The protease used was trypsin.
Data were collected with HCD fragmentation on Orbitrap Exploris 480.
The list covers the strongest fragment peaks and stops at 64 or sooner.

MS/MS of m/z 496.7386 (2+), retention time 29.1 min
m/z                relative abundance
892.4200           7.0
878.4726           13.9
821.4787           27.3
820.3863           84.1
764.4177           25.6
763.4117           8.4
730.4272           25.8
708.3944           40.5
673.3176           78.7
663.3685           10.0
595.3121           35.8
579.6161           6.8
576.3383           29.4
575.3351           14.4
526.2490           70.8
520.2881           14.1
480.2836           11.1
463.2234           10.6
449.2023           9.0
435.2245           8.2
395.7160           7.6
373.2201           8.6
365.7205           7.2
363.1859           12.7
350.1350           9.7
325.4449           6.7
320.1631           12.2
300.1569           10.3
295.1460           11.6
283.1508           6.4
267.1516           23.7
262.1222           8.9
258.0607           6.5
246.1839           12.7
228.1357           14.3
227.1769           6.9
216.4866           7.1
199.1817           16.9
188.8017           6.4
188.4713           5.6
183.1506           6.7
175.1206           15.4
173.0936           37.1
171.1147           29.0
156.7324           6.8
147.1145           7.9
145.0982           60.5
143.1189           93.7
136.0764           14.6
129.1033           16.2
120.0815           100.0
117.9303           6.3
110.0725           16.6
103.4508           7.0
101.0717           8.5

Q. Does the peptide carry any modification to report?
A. No reportable modification.

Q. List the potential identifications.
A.
* TAFFYMGR | 0.99

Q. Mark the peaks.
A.
120.0815 F immonium
136.0764 Y immonium
145.0982 a2
173.0936 b2
175.1206 y1
267.1516 int. FF-CO
295.1460 int. FF
320.1631 b3
363.1859 y3
526.2490 y4
673.3176 y5
820.3863 y6
Likely co-fragmented peptide: GILLDAYVK/2 at m/z 496.30, with y1 147.1145, b2 171.1147, y2 246.1839, y4 480.2836, y5 595.3121, y6 708.3944, y7 821.4787